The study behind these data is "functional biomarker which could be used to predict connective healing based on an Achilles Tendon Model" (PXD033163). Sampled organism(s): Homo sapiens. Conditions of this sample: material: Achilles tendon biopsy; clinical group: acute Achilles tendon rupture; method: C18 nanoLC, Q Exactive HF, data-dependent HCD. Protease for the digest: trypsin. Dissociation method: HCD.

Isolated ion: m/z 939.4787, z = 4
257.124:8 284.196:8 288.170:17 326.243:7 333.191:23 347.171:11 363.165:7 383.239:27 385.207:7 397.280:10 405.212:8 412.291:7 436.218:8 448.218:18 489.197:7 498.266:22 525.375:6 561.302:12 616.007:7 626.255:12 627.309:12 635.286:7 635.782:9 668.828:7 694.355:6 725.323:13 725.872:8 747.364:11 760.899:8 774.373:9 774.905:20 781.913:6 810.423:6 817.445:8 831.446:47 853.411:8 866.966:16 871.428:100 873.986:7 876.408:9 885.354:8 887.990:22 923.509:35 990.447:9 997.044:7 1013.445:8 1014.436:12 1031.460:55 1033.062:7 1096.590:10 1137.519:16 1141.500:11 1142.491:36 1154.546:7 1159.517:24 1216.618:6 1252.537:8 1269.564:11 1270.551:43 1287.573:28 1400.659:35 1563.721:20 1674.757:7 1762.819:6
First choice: [+57.0215]-FKDLGEENFKALVLIAFAQYLQQC[+57.0215]PFEDHVK
Estimated confidence: 0.60
Next best: FK[+57.0215]DLGEENFKALVLIAFAQYLQQC[+57.0215]PFEDHVK (prob. 0.10)
Positional isomers that this scan does not fully resolve.
Measured neutral mass: 3753.886 Da
Peak labels for the first candidate: 257.124 [internal QQ], 284.196 [internal ALV], 326.243 [internal LVL], 333.191 [b2], 347.171 [internal FAQ], 363.165 [internal AQY], 383.239 [y3], 397.280 [internal ALVL], 405.212 [internal QYL], 412.291 [internal KALV], 436.218 [y7^2], 448.218 [b3], 489.197 [internal PFED], 498.266 [y4], 561.302 [b4], 616.007 [b16^3], 626.255 [internal PFEDH], 627.309 [y5], 635.286 [y10-18^2], 635.782 [y10-17^2], 668.828 [b11^2], 725.323 [internal PFEDHV], 747.364 [b6], 774.373 [y6], 774.905 [b13^2], 831.446 [b14^2], 853.411 [y7-18], 871.428 [y7], 876.408 [b7], 887.990 [b15^2], 923.509 [b16^2], 990.447 [b8], 997.044 [b17^2], 1013.445 [y8-18], 1014.436 [y8-17], 1031.460 [y8], 1096.590 [b19^2], 1137.519 [b9], 1141.500 [y9-18], 1142.491 [y9-17], 1159.517 [y9], 1269.564 [y10-18], 1270.551 [y10-17], 1287.573 [y10], 1400.659 [y11], 1563.721 [y12], 1674.757 [y13-17], 1762.819 [y14]